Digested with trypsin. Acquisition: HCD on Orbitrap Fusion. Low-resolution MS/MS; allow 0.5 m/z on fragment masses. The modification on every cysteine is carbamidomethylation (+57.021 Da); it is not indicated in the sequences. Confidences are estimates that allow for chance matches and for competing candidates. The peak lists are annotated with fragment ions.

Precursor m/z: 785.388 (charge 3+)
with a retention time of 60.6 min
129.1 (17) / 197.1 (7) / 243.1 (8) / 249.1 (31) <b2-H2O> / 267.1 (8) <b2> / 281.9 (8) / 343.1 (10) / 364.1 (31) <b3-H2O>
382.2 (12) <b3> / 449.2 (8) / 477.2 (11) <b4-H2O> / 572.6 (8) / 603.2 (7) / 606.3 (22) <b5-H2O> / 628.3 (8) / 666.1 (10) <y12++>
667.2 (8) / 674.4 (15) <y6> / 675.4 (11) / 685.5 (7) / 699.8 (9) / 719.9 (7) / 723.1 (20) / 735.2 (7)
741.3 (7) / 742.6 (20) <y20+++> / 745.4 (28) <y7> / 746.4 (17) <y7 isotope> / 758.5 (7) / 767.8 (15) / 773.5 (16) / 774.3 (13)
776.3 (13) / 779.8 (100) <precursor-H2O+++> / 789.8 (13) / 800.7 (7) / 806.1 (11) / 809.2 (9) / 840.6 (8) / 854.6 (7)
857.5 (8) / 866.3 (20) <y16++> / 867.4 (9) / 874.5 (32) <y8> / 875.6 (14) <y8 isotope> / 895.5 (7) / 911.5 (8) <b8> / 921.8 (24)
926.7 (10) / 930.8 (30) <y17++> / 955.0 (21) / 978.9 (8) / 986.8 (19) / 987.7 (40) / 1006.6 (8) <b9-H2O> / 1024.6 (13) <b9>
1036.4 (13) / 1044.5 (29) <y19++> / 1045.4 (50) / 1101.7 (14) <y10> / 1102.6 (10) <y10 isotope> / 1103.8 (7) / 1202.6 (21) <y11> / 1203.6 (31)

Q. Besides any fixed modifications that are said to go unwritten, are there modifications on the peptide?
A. Modifications to report: none.

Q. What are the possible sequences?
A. EHDIEDTALKTNLEAAEEVAR
Reliability: 99%

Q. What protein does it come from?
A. Ribonuclease E (rne, A0AAX3WBP7), residues 580 to 600.

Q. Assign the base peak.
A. Ion precursor-H2O+++ is the peak at m/z 779.8: the whole peptide after loss of water.